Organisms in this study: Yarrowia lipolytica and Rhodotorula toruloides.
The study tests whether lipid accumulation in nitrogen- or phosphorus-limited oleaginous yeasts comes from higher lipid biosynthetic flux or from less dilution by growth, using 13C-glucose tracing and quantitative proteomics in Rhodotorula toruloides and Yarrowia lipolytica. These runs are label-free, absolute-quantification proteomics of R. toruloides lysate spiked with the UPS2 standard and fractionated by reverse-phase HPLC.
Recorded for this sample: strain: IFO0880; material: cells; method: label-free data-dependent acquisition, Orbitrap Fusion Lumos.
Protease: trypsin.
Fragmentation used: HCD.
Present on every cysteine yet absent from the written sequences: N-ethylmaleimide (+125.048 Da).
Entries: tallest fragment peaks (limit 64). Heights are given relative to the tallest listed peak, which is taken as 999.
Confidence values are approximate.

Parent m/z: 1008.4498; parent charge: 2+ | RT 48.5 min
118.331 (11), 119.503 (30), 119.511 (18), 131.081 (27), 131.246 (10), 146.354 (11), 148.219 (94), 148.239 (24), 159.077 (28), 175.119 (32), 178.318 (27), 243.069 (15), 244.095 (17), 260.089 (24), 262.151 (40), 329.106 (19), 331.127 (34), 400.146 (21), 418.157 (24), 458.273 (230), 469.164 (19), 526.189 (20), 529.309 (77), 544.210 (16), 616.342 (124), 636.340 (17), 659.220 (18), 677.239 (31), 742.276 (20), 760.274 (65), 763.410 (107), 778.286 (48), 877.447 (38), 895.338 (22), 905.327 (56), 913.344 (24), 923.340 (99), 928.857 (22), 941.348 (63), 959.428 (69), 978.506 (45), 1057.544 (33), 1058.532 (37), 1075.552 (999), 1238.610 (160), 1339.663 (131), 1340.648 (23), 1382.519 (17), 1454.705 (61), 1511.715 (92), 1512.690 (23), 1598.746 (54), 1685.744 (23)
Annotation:
1075.552,y10
458.273,y4
1238.610,y11
1339.663,y12
616.342,y6
763.410,y7
923.340,b10-18
1511.715,y14
529.309,y5
760.274,b9-18
941.348,b10
1454.705,y13
1598.746,y15
778.286,b9
978.506,y9
262.151,y2
877.447,y8
1058.532,y10-17
331.127,b4
1057.544,y10-18
175.119,y1
677.239,b8
159.077,b2
131.081,a2
418.157,b5
260.089,int(GDS)
400.146,b5-18
244.095,int(AGD)
Best candidate: SAGDSSGDTYPTNFSAPVSR - almost certain, 99%
Modifications: none | Formula: C84H126N24O34 | Calculated monoisotopic mass: 2014.8868 Da | Precursor error: -0.9 ppm | Explained intensity: 81% | Protein match: BY PROTMAP: gi|647401296|emb|CDR47433.1| RHTO0S14e03642g1_1 [Rhodosporidium toruloides] (FGENESH: predicted gene_2.649, A0A0K3C7E0) | Position in protein: 430-449 | Species: Rhodotorula toruloides | Measured neutral mass: 2014.885 Da